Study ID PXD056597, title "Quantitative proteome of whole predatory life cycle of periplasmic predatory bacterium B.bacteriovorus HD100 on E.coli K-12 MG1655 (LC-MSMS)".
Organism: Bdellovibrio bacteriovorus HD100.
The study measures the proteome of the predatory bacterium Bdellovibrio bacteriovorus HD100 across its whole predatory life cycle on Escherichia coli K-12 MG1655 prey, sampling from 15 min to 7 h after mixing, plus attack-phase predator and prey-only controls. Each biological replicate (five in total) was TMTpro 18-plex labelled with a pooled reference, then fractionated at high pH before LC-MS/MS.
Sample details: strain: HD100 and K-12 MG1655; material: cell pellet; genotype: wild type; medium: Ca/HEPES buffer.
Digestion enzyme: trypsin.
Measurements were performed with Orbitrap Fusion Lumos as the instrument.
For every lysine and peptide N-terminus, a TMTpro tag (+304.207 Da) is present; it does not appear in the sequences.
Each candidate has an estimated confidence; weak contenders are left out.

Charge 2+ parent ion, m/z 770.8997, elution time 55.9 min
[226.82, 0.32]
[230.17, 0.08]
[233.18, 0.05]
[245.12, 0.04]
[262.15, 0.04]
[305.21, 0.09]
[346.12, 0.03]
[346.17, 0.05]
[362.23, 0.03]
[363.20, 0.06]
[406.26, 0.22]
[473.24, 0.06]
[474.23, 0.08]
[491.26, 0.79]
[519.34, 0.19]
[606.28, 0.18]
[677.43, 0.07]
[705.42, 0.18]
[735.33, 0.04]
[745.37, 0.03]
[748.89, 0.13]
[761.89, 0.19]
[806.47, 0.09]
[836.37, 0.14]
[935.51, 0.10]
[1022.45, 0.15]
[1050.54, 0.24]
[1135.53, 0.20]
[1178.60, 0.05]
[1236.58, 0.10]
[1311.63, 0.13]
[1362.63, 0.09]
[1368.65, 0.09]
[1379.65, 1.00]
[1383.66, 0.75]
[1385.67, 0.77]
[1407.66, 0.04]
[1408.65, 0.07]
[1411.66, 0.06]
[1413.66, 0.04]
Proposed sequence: TLWTEDQTSR
Conf.: 0.99
Error: -0.3 ppm
Share of listed intensity explained: 46%
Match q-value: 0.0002
Protein match: Soluble lytic murein transglycosylase (Bd1285, Q6MNH0)
Residues: 326-335
Neutral mass: 1539.785 Da
Explained peaks:
245.12	y2-NH3
262.15	y2
305.21	cleaved tag
346.12	TED internal
346.17	y3-NH3
363.20	y3
406.26	b1
473.24	y4-H2O
474.23	y4-NH3
491.26	y4
519.34	b2
606.28	y5
677.43	a3
705.42	b3
735.33	y6
761.89	precursor-H2O 2+
806.47	b4
836.37	y7
935.51	b5
1022.45	y8
1050.54	b6
1135.53	y9
1178.60	b7